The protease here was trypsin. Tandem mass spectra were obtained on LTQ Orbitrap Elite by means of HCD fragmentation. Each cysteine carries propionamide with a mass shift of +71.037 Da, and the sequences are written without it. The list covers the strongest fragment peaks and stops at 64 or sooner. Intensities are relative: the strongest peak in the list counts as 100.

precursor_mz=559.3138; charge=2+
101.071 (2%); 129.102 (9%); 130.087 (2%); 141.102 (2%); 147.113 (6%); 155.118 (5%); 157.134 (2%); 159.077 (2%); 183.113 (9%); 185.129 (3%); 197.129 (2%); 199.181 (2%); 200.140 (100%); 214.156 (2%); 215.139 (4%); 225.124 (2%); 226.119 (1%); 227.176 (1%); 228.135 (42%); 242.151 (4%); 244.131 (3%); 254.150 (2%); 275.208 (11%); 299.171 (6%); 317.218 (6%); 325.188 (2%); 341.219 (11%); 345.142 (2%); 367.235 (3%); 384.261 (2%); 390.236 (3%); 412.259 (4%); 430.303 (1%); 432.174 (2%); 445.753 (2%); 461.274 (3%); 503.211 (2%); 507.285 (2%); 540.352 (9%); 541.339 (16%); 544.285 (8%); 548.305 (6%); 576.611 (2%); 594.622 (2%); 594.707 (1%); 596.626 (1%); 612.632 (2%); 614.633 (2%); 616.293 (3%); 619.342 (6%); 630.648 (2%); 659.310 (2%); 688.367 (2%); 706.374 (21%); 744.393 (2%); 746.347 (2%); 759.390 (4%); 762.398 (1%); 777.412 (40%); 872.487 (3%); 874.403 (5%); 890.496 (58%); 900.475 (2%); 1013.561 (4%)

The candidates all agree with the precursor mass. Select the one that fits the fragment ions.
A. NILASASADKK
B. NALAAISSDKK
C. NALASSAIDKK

NILASASADKK (A).

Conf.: 99%
Fragment annotation:
147.113,y1
275.208,y2
390.236,y3
461.274,y4
548.305,y5
619.342,y6
706.374,y7
777.412,y8
890.496,y9
445.753,y9^2+
228.135,b2
341.219,b3
412.259,b4
129.102,y1-H2O
130.087,y1-NH3
688.367,y7-H2O
872.487,y9-H2O
200.140,a2
384.261,a4
157.134,int LA-CO
159.077,int AS
185.129,int LA
199.181,int IL-CO
227.176,int IL
244.131,int DK
345.142,int ASAD